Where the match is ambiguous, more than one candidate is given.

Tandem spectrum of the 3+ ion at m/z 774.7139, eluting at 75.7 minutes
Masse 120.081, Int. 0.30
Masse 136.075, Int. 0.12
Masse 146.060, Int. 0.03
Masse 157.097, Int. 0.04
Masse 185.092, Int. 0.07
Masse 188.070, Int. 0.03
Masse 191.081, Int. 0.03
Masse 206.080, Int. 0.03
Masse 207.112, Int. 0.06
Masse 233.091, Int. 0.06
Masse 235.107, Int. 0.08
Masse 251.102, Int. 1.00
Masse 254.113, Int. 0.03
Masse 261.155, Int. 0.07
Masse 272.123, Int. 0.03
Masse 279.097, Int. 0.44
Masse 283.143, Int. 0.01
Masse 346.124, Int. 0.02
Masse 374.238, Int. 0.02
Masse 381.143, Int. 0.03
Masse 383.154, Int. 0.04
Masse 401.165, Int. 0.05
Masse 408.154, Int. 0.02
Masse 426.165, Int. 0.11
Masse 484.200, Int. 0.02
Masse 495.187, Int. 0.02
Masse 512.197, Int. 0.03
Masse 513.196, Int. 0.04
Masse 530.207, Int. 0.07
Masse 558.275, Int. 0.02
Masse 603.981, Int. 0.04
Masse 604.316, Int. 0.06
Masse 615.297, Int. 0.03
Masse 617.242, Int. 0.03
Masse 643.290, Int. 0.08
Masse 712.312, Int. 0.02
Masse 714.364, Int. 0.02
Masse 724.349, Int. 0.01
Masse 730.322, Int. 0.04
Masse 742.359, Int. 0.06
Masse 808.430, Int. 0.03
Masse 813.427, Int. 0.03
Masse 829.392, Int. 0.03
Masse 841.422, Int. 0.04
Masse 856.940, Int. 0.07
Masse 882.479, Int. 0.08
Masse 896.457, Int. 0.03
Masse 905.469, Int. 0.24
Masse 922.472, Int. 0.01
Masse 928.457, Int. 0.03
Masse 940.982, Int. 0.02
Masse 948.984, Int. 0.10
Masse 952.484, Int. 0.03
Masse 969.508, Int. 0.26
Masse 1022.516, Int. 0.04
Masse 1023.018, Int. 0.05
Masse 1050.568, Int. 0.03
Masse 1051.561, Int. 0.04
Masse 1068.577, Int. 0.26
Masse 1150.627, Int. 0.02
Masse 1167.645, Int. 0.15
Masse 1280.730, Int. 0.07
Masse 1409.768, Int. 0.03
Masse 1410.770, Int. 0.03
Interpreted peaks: 261.155: y2, 374.238: y3, 882.479: y7, 969.508: y8, 1068.577: y9, 1167.645: y10, 1280.730: y11, 1409.768: y12, 813.427: y14(2+), 856.940: y15(2+), 905.469: y16(2+), 948.984: y17(2+), 1022.516: y18(2+), 279.097: b2, 426.165: b3, 513.196: b4, 952.484: y8-17, 1050.568: y9-18, 1150.627: y10-17, 896.457: y16-18(2+), 408.154: b3-18, 495.187: b4-18, 251.102: a2, 157.097: SP-28 internal, 185.092: SP internal, 207.112: FS-28 internal, 235.107: FS internal, 254.113: SPS-18 internal, 272.123: SPS internal, 346.124: SEE internal, 401.165: PSSE internal, 530.207: PSSEE internal, 643.290: PSSEEL internal, 120.081: imm F, 136.075: imm Y, 1023.018: y18(2+) iso1, 1410.770: y12 iso1
Likeliest peptide: DYFSPSSEELVVSSNH(cam)LLNK (prob. 0.70); else none of these (prob. 0.30)
Precursor neutral mass: 2321.120 Da

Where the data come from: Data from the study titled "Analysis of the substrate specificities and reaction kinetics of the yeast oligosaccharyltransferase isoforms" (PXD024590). Source species: Saccharomyces cerevisiae. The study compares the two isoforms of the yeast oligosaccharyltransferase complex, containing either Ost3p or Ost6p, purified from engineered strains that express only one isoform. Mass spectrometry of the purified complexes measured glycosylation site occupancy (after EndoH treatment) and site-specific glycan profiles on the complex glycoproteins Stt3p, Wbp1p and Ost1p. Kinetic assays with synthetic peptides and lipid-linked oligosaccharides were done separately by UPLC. Sample conditions: strain: BY4742 derivative; material: purified oligosaccharyltransferase complex; genotype: OST3 complex only (ost6 deletion, OST3 overexpression, OST4-1D4 tag); extract: tryptic peptides, EndoH deglycosylated. The peptides result from digestion with trypsin. Fragmentation by HCD; spectra measured on Q Exactive.